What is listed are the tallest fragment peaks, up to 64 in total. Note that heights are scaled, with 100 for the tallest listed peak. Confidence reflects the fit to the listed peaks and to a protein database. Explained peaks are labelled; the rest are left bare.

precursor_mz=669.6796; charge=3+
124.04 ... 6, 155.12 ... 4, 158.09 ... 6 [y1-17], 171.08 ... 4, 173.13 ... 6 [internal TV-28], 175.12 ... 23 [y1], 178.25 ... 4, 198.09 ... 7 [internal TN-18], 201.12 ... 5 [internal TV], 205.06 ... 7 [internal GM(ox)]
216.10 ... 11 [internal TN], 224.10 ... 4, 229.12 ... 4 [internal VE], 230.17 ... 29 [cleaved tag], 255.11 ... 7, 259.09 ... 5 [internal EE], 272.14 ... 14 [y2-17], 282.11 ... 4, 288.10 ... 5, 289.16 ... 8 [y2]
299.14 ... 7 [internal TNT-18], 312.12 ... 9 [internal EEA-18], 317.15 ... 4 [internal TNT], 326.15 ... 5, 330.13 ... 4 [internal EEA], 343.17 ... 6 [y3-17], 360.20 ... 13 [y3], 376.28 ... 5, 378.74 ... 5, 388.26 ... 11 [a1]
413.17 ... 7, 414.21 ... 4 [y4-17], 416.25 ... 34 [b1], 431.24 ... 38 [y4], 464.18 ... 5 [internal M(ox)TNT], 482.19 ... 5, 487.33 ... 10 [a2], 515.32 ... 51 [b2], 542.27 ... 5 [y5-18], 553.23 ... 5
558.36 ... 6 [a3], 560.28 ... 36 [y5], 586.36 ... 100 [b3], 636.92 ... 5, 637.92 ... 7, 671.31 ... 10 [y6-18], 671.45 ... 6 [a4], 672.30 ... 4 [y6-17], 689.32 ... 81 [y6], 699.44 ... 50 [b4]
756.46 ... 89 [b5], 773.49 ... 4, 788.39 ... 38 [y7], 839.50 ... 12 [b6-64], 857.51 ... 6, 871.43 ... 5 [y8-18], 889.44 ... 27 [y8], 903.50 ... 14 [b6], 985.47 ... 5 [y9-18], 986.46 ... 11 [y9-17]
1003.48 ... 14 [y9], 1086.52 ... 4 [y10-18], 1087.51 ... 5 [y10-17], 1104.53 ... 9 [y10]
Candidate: (tmt)-WVALGM(ox)TNTVEEAANR
Confidence: 99%
Next best: none close
Chemical formula: C83[13C]4H140N23[15N]O28S; Matched intensity: 90%; Source protein: 33 kDa chaperonin (hslO, B8FS68); Location: 21-36; Measured neutral mass: 2006.017 Da

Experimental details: Taxonomy: Desulfitobacterium hafniense DCB-2. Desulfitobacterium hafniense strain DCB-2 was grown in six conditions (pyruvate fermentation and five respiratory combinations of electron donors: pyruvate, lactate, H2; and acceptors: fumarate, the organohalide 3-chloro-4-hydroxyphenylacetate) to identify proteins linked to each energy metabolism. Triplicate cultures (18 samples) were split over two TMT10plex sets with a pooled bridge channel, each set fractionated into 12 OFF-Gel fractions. Experimental condition: strain: DCB-2; material: cells; extract: OFF-Gel peptide fraction; fraction: 02. Protease used: trypsin. The peptide ions were fragmented by HCD; the mass spectrometer was Orbitrap Fusion Lumos.